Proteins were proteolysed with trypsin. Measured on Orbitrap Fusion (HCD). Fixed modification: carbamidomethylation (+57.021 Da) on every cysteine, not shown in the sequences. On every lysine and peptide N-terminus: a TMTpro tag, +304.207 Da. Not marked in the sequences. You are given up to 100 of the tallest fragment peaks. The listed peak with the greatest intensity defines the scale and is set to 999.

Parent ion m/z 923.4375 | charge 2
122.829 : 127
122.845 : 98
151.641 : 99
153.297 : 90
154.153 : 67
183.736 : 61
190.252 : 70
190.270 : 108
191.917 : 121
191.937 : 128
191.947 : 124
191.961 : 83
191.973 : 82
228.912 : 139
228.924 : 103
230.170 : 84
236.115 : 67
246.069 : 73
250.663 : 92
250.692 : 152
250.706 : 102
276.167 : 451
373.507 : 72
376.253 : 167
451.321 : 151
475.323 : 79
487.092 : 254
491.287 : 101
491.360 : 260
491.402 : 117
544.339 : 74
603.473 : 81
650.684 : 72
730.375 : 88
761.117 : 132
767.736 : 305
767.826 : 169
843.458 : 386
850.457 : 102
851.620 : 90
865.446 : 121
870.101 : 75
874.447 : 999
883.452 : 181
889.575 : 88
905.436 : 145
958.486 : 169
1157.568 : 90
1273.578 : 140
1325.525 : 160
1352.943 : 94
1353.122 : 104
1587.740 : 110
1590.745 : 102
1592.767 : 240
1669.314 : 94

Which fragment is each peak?
276.167 (y2 +TR), 730.375 (y6), 843.458 (y7 +I), 958.486 (y8 +D), 376.253 (b1 +A), 475.323 (b2 +V), 1273.578 (y11-H3PO4), 544.339 (b3-H3PO4), 905.436 (b6-H3PO4), 874.447 (precursor-H3PO4++)

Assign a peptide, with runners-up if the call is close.
1. AVS[Phospho]MDDIPIEDTR, 99%

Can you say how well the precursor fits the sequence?
Calc. m/z 923.4349, error +2.8 ppm.

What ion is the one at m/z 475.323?
m/z 475.323: b2, the first 2 residues (AV), charge 1+.